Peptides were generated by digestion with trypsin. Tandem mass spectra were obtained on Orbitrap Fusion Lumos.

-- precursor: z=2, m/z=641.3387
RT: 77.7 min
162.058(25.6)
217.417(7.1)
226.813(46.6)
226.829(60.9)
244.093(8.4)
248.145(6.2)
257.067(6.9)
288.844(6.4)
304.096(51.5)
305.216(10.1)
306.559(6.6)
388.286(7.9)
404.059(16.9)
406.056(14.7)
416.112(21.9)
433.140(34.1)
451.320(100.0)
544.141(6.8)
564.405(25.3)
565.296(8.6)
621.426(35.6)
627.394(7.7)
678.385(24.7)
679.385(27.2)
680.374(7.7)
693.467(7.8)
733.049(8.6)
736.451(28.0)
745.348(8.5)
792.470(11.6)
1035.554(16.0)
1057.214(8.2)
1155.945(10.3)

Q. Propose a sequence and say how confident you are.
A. (+42.01)-M(+15.99)NELDGIK(+304.21) - 0.99

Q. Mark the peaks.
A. 162.06 [a1], 244.09 [NE internal], 304.10 [b2], 305.22 [intact tag], 416.11 [b3-17], 433.14 [b3], 451.32 [y1], 564.41 [y2], 621.43 [y3], 736.45 [y4]